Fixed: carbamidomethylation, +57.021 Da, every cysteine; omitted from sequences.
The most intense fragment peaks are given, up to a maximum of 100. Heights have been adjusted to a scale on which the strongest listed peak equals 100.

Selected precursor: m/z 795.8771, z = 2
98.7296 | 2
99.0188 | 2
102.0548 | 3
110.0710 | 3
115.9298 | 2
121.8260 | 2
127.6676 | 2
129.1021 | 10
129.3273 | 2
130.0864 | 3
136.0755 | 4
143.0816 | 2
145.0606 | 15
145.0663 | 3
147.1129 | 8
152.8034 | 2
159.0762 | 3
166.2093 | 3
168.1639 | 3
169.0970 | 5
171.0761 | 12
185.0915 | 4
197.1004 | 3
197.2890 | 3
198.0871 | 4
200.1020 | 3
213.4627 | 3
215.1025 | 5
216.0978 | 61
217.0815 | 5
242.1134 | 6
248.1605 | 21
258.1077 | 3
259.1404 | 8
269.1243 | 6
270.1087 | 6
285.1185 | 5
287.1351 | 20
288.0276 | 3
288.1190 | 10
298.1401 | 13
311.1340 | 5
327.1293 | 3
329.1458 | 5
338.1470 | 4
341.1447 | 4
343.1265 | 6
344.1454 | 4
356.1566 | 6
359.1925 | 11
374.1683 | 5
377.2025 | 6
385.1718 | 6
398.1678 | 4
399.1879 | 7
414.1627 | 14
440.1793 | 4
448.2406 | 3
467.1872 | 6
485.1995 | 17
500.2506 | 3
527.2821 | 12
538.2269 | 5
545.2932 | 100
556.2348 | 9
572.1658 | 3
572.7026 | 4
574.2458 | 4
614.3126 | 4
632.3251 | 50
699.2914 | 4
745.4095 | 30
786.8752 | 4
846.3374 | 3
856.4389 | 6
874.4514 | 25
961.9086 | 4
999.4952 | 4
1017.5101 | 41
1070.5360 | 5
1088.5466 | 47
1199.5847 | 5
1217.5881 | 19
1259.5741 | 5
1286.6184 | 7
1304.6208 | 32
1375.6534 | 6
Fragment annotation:
* 147.1129 = y1 +K
* 248.1605 = y2 +T
* 377.2025 = y3 +E
* 448.2406 = y4 +A
* 545.2932 = y5 +P
* 632.3251 = y6 +S
* 745.4095 = y7 +L
* 874.4514 = y8 +E
* 1017.5101 = y9 +E[Methyl]
* 1088.5466 = y10 +A
* 1217.5881 = y11 +E
* 1304.6208 = y12 +S
* 1375.6534 = y13 +A
* 145.0606 = b2 +SG
* 216.0978 = b3 +A
* 287.1351 = b4 +A
* 374.1683 = b5 +S
* 574.2458 = b7 +EA
* 129.1021 = y1-H2O
* 130.0864 = y1-NH3
* 359.1925 = y3-H2O
* 527.2821 = y5-H2O
* 614.3126 = y6-H2O
* 856.4389 = y8-H2O
* 999.4952 = y9-H2O
* 500.2506 = y9-H2O++
* 1070.5360 = y10-H2O
* 1199.5847 = y11-H2O
* 1286.6184 = y12-H2O
* 198.0871 = b3-H2O
* 269.1243 = b4-H2O
* 356.1566 = b5-H2O
* 485.1995 = b6-H2O
* 556.2348 = b7-H2O
* 699.2914 = b8-H2O
* 259.1404 = a4
* 786.8752 = parent-H2O++
* 143.0816 = internal-AA
* 159.0762 = internal-AS
* 169.0970 = internal-PA
* 185.0915 = internal-SP
* 200.1020 = internal-GAA
* 215.1025 = internal-AE[Methyl]
* 217.0815 = internal-SE
* 270.1087 = internal-ASE-H2O
* 288.1190 = internal-ASE
* 298.1401 = internal-PAE
* 344.1454 = internal-EAE[Methyl]
* 385.1718 = internal-SPAE
* 399.1879 = internal-PAET
* 102.0548 = imm. E
Peptide candidates:
* SGAASEAE[Methyl]ELSPAETK 90%
Mods: methylation on E8
Mass error: -1.5 ppm
Backbone bonds with an ion: 14 of 15
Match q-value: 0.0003

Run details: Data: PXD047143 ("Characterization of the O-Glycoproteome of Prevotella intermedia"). The sample derives from Prevotella intermedia ATCC 25611 = DSM 20706. Conditions of this sample: strain: ATCC 25611. The digesting enzyme was trypsin. Acquired on Orbitrap Fusion Lumos.